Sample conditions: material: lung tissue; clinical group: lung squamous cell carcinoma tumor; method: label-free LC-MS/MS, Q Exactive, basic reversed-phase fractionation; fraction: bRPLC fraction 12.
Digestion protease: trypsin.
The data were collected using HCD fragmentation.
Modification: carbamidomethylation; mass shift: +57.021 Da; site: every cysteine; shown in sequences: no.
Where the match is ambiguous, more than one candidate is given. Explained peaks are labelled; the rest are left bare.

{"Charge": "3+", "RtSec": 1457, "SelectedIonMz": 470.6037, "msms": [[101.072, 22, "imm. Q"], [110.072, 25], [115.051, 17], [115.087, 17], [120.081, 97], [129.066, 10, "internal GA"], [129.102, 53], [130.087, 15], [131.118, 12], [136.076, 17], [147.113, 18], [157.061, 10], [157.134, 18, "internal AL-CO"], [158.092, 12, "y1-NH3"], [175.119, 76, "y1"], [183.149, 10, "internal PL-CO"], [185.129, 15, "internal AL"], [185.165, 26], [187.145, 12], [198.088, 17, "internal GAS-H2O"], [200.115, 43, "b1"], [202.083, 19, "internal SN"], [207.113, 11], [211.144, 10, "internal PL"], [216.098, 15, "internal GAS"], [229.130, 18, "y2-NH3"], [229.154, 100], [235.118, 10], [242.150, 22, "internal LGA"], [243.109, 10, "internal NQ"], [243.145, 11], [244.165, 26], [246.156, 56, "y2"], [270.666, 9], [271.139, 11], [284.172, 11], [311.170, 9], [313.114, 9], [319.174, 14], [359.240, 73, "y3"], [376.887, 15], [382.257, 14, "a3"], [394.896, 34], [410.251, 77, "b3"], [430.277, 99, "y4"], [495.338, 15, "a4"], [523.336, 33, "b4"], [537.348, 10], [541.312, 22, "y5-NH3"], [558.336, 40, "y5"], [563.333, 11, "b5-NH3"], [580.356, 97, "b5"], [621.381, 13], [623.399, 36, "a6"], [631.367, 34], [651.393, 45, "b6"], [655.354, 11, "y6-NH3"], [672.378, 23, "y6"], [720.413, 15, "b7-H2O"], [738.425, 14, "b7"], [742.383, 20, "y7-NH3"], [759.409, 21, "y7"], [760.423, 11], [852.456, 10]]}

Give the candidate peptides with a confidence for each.
  [+43.0058]-RPLLGASNQALAR | 0.99

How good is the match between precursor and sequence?
Calc. m/z 470.6039, error -0.4 ppm.

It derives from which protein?
Eosinophil peroxidase (EPX, P11678), residues 157 to 169.